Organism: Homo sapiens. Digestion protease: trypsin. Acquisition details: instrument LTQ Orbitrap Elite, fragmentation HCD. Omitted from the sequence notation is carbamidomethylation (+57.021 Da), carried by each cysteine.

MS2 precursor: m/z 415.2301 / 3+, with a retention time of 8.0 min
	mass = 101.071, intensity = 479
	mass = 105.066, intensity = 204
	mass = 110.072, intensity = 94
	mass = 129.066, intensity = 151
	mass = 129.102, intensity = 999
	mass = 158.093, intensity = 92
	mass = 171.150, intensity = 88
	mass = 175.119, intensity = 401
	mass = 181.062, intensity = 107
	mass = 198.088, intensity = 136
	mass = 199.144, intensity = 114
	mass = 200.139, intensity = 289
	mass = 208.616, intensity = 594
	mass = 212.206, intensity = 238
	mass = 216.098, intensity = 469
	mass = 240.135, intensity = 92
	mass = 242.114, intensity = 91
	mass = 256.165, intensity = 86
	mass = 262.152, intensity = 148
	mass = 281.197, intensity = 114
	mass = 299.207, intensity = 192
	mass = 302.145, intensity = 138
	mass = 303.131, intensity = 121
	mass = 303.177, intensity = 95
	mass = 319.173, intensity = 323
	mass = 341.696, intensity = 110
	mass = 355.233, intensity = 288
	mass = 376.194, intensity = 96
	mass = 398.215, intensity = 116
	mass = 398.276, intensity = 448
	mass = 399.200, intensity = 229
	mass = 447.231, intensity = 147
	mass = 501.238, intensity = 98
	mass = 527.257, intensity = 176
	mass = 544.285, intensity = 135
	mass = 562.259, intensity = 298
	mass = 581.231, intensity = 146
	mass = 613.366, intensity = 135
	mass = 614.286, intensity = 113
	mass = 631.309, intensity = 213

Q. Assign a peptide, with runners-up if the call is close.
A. AKVVSQSQPGSR (confidence 0.99)

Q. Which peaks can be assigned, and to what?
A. [(208.616, "y4++"), (101.071, "immonium Q"), (216.098, "internal SQ"), (398.276, "b4"), (175.119, "y1"), (319.173, "y3"), (200.139, "b2"), (399.200, "y4-NH3"), (299.207, "b3"), (527.257, "y5-NH3"), (262.152, "y2"), (302.145, "y3-NH3"), (198.088, "internal SQ-H2O"), (613.366, "b6"), (544.285, "y5"), (303.131, "internal SQS"), (398.215, "y4-H2O"), (199.144, "internal VV"), (281.197, "b3-H2O"), (614.286, "y6-NH3"), (341.696, "b7-H2O++"), (158.093, "y1-NH3"), (242.114, "internal PGS"), (171.150, "internal VV-CO")]